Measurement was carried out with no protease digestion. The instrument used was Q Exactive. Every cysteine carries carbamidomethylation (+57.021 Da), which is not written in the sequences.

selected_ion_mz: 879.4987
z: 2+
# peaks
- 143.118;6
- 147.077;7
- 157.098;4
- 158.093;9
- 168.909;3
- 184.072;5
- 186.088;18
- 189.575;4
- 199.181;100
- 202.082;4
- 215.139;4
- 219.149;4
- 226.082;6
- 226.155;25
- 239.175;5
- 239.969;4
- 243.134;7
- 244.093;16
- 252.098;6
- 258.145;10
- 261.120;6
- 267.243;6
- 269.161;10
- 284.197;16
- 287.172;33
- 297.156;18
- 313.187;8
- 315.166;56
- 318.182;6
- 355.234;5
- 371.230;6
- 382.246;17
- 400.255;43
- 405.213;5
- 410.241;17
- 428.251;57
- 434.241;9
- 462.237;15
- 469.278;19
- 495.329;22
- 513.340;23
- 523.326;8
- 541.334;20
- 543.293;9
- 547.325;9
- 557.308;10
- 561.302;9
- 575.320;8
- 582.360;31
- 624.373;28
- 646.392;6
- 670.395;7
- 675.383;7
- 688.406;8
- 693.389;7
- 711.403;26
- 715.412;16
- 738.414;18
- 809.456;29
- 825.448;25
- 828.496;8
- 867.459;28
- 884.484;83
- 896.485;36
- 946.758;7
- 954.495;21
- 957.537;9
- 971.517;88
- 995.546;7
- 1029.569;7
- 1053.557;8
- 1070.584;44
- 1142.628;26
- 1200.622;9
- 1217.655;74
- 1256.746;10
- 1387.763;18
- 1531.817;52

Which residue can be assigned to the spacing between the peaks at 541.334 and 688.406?
Observed difference: 147.072. Matching residue: phenylalanine (F). Residue mass: 147.068.

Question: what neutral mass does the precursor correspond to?
(m/z − 1.00728) × 2 = 1756.983 Da.

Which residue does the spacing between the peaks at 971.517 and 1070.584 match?
The peaks are 99.067 apart, matching valine (V) with residue mass 99.068.

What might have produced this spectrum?
  IIGSGIFVSPKGVLENAG (99%)

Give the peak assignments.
[(147.077, "y2"), (261.120, "y3"), (884.484, "y9"), (971.517, "y10"), (1070.584, "y11"), (1217.655, "y12"), (1387.763, "y14"), (1531.817, "y16"), (284.197, "b3"), (371.230, "b4"), (428.251, "b5"), (541.334, "b6"), (688.406, "b7"), (244.093, "y3-NH3"), (867.459, "y9-NH3"), (954.495, "y10-NH3"), (1053.557, "y11-NH3"), (1200.622, "y12-NH3"), (410.241, "b5-H2O"), (523.326, "b6-H2O"), (670.395, "b7-H2O"), (199.181, "a2"), (400.255, "a5"), (513.340, "a6"), (157.098, "internal-GV"), (158.093, "internal-NA-CO"), (184.072, "internal-GSG-H2O"), (186.088, "internal-NA"), (202.082, "internal-GSG"), (215.139, "internal-LE-CO"), (226.155, "internal-PK"), (243.134, "internal-LE"), (258.145, "internal-IGS"), (313.187, "internal-SPK"), (315.166, "internal-IGSG"), (318.182, "internal-GIF"), (382.246, "internal-PKGV"), (405.213, "internal-SGIF"), (495.329, "internal-PKGVL"), (624.373, "internal-PKGVLE")]

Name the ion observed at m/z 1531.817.
That's y16 at m/z 1531.817, in other words the last 16 residues (GSGIFVSPKGVLENAG), charge 1+.